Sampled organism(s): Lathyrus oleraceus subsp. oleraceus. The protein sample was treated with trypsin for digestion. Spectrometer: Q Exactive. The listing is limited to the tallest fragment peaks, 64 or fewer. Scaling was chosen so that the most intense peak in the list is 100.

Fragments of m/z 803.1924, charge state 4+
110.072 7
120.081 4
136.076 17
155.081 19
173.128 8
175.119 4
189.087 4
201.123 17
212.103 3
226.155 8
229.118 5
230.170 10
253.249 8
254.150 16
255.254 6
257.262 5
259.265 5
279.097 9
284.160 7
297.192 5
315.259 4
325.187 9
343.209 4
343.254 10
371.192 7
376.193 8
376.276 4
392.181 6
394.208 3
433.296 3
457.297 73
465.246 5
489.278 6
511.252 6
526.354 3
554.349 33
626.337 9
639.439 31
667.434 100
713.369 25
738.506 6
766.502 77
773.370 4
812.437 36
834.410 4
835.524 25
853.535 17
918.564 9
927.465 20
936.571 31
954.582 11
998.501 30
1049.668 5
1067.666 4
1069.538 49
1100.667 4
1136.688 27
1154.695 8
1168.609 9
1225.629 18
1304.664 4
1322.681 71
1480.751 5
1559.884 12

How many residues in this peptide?
29 residues.

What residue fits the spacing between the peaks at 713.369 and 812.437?
Between the peaks lies a gap of 99.068, matching valine (V), for which the residue mass is 99.068.

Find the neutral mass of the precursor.
Neutral mass = 4 × (m/z − 1.00728) = 3208.740 Da.

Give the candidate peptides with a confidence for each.
1) (tmt)-LNPLVSTLSLYDIAGTPGVAADVSHINSR: 99%

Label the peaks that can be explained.
* 110.072 = H immonium
* 136.076 = Y immonium
* 155.081 = PG internal
* 173.128 = LS-CO internal
* 175.119 = y1
* 189.087 = ST internal
* 201.123 = LS internal
* 212.103 = NP internal
* 229.118 = DI internal
* 230.170 = cleaved tag
* 254.150 = PGV internal
* 279.097 = YD internal
* 315.259 = a1
* 325.187 = NPL internal
* 343.254 = b1
* 376.193 = y3
* 392.181 = LYD internal
* 457.297 = b2
* 489.278 = y4
* 511.252 = PGVAAD internal
* 526.354 = a3
* 554.349 = b3
* 626.337 = y5
* 639.439 = a4
* 667.434 = b4
* 713.369 = y6
* 738.506 = a5
* 766.502 = b5
* 812.437 = y7
* 835.524 = b6-H2O
* 853.535 = b6
* 927.465 = y8
* 936.571 = b7-H2O
* 954.582 = b7
* 998.501 = y9
* 1067.666 = b8
* 1069.538 = y10
* 1136.688 = b9-H2O
* 1154.695 = b9
* 1168.609 = y11
* 1225.629 = y12
* 1304.664 = y13-H2O
* 1322.681 = y13
* 1480.751 = y15

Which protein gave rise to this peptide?
Malate dehydrogenase (KIW84_044187, A0A9D5AQ33, Pisum sativum), residues 88 to 116.

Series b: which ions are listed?
b1, b2, b3, b4, b5, b6, b7, b8 and b9.

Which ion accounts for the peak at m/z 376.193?
m/z 376.193 represents y3, namely the last 3 residues (NSR), charge 1+.

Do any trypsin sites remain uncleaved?
Zero missed sites.